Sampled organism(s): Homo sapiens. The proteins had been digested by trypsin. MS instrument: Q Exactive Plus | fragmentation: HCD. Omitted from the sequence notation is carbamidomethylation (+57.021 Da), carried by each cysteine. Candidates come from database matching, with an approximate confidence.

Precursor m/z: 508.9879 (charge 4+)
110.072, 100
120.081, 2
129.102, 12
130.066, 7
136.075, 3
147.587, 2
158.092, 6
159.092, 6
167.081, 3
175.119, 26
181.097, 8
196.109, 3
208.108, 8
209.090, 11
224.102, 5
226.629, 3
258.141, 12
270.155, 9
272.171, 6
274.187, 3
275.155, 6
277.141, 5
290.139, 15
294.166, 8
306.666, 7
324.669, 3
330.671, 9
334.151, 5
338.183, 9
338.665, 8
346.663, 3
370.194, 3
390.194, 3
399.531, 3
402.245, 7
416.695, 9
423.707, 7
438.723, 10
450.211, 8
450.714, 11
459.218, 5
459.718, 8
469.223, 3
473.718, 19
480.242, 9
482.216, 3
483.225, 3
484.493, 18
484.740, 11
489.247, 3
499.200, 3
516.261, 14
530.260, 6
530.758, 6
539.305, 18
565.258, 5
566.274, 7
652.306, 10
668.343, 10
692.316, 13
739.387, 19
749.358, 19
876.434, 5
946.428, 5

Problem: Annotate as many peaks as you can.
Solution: 175.119 y1 +R, 274.187 y2 +V, 402.245 y3 +Q, 539.305 y4 +H, 270.155 y4^2, 668.343 y5 +E, 739.387 y6 +A, 370.194 y6^2, 876.434 y7 +H, 438.723 y7^2, 294.166 b2 +HR, 147.587 b2^2, 480.242 b3 +W, 158.092 y1-17, 277.141 b2-17, 330.671 b5-98^2, 416.695 b7-98^2, 946.428 b8-98, 473.718 b8-98^2, 530.260 b9-98^2, 484.493 precursor-98^4, 110.072 imm(H), 159.092 imm(W), 484.740 precursor-98^4 isotope, 530.758 b9-98^2 isotope

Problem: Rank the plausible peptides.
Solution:
1. HRWPT(+79.97)GDNIHAEHQVR	0.99

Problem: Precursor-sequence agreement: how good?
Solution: Theory gives m/z 508.9867; the error is then +2.4 ppm.